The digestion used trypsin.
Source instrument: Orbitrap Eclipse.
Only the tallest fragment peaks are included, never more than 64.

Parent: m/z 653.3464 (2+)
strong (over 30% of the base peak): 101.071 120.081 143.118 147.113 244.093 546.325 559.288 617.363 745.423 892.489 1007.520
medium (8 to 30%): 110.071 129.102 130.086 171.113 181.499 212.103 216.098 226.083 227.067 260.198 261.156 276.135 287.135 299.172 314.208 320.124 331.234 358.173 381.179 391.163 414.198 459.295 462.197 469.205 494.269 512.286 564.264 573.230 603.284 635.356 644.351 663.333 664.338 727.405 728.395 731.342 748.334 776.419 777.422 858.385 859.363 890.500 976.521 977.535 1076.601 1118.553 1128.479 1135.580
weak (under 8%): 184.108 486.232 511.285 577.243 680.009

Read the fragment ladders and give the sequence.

Taking the precursor at m/z 653.3464 with its charge of 2+, we get a neutral mass of 1304.678 Da.

y fragments, read from the C-terminus, starting with one water and one proton (19.018):
y1 147.113: +128.095 = K
y2 260.198: +113.085 = L/I
y3 331.234: +71.036 = A
y4 459.295: +128.061 = Q
y5 546.325: +87.030 = S
y6 617.363: +71.038 = A
y7 745.423: +128.060 = Q
y8 892.489: +147.066 = F
y9 1007.520: +115.031 = D
y10 1135.580: +128.060 = Q
The gap from the last y ion to the whole peptide (MH+) is 170.11, which corresponds to a mass that would fit A + V, or G + L/I

Reading from the N-terminal end, the b series starts at a proton (1.007):
b2 171.113: +170.106 = a mass that would fit A + V, or G + L/I
b3 299.172: +128.059 = Q
b4 414.198: +115.026 = D

So far the sequence reads <gap 170.106>QDFQASQALK, with masses in place of the unread parts. Read L as L or I.

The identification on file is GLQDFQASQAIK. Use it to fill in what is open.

170.106 Da is GL, whose residues add up to 170.106.
Whole peptide: calculated 1304.672 Da, measured 1304.678.

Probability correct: 0.99
Marked peaks: 101.071 [immonium Q]; 120.081 [immonium F]; 129.102 [y1-18]; 130.086 [y1-17]; 143.118 [a2]; 147.113 [y1]; 171.113 [b2]; 216.098 [int. SQ]; 244.093 [int. QD]; 260.198 [y2]; 276.135 [int. FQ]; 287.135 [int. QAS]; 299.172 [b3]; 314.208 [y3-17]; 331.234 [y3]; 358.173 [int. ASQA]; 391.163 [int. QDF]; 414.198 [b4]; 459.295 [y4]; 462.197 [int. DFQA]; 546.325 [y5]; 559.288 [y10-18(2+)]; 617.363 [y6]; 727.405 [y7-18]; 728.395 [y7-17]; 745.423 [y7]; 892.489 [y8]; 1007.520 [y9]; 1118.553 [y10-17]; 1135.580 [y10]
Probable second peptide in the scan: QTVSLLVSTDGGK, 2+, precursor 652.86. Ions: 261.156 [y3]; 564.264 [y6]; 663.333 [y7]; 776.419 [y8]